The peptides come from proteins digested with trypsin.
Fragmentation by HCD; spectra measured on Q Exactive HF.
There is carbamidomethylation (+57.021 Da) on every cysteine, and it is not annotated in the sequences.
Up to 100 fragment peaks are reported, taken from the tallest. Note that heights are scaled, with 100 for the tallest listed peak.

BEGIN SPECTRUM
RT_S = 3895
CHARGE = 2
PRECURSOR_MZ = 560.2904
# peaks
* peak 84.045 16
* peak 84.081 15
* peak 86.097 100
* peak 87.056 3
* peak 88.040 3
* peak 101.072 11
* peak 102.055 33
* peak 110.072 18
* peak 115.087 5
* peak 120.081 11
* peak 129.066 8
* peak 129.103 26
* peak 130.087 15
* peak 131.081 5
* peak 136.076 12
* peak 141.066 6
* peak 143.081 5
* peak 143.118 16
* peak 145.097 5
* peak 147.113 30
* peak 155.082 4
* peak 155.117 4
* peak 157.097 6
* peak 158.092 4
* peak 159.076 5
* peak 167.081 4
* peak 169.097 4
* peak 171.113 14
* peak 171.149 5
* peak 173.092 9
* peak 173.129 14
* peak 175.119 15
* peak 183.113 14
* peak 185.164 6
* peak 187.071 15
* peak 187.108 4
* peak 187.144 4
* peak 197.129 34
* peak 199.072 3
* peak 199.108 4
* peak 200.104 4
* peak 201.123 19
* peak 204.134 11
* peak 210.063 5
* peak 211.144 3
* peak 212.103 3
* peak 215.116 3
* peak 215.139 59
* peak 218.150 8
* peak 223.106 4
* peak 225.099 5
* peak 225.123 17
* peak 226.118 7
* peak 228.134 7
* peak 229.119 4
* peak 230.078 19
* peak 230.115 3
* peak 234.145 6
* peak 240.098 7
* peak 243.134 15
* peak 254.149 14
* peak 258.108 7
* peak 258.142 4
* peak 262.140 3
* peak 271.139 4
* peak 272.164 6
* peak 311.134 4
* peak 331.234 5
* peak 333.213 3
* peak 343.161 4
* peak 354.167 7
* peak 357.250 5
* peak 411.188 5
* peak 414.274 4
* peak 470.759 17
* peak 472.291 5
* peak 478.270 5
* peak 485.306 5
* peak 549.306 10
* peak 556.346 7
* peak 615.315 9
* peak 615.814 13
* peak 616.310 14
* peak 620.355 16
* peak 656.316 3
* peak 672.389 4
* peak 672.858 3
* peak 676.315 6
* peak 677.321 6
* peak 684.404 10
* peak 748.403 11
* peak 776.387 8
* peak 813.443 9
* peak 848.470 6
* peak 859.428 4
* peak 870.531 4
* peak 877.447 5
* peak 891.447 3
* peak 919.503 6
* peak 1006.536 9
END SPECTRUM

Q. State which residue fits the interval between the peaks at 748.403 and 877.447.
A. The residue mass of glutamate (E) is 129.043, which matches the gap of 129.044.

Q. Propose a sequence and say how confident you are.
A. ELEGAAAM(ox)LAK (prob. 0.99)

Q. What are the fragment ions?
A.
84.045,immonium E-H2O
84.081,immonium K-NH3
86.097,immonium L/I
102.055,a1
129.103,y1-H2O
130.087,y1-NH3
147.113,y1
200.104,internal GAA
201.123,y2-NH3
215.139,a2
218.150,y2
225.123,b2-H2O
240.098,internal EGA-H2O
243.134,b2
258.108,internal EGA
271.139,internal GAAA
331.234,y3
354.167,b3-H2O
411.188,b4-H2O
414.274,y4-CH4SO
478.270,y4
485.306,y5-CH4SO
549.306,y5
556.346,y6-CH4SO
684.404,y8-CH4SO
748.403,y8
813.443,y9-CH4SO
859.428,y9-H2O
877.447,y9

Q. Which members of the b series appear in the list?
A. b2.

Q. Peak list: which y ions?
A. y1, y2, y3, y4, y5, y8 and y9.

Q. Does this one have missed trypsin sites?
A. Count: 0.